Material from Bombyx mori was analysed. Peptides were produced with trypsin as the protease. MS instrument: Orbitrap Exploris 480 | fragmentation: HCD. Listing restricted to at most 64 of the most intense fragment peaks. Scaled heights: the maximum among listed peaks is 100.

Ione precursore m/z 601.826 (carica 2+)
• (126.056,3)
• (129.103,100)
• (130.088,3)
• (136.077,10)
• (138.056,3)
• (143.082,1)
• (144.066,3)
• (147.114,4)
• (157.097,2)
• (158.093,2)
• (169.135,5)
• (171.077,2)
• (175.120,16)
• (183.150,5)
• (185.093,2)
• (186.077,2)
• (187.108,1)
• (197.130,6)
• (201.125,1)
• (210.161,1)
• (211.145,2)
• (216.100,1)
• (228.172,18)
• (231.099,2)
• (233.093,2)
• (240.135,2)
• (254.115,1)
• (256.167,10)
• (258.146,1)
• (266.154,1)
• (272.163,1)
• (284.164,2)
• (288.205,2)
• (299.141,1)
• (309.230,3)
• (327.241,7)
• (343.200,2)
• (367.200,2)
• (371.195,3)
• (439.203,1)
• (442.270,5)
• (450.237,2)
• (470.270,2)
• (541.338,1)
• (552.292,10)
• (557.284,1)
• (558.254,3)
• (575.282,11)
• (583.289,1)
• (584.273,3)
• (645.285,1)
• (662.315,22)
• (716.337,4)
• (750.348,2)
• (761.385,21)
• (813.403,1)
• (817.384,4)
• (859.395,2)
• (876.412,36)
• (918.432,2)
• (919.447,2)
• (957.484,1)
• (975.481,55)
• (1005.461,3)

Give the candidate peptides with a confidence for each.
VKVDVSPTSDR [almost certain, 99%]

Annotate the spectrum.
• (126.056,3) none
• (129.103,100) none
• (130.088,3) none
• (136.077,10) none
• (138.056,3) none
• (143.082,1) none
• (144.066,3) none
• (147.114,4) none
• (157.097,2) internal-SP-28
• (158.093,2) y1-17
• (169.135,5) none
• (171.077,2) none
• (175.120,16) y1
• (183.150,5) none
• (185.093,2) internal-SP
• (186.077,2) none
• (187.108,1) internal-VS
• (197.130,6) none
• (201.125,1) none
• (210.161,1) b2-18
• (211.145,2) b2-17
• (216.100,1) none
• (228.172,18) b2
• (231.099,2) none
• (233.093,2) none
• (240.135,2) none
• (254.115,1) none
• (256.167,10) none
• (258.146,1) none
• (266.154,1) internal-VSP-18
• (272.163,1) none
• (284.164,2) internal-VSP
• (288.205,2) none
• (299.141,1) none
• (309.230,3) b3-18
• (327.241,7) b3
• (343.200,2) internal-KVD
• (367.200,2) none
• (371.195,3) none
• (439.203,1) none
• (442.270,5) b4
• (450.237,2) none
• (470.270,2) none
• (541.338,1) b5
• (552.292,10) y10^2+
• (557.284,1) none
• (558.254,3) y5-17
• (575.282,11) y5
• (583.289,1) none
• (584.273,3) none
• (645.285,1) y6-17
• (662.315,22) y6
• (716.337,4) none
• (750.348,2) none
• (761.385,21) y7
• (813.403,1) none
• (817.384,4) none
• (859.395,2) none
• (876.412,36) y8
• (918.432,2) none
• (919.447,2) none
• (957.484,1) none
• (975.481,55) y9
• (1005.461,3) none

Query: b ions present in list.
b2, b3, b4 and b5.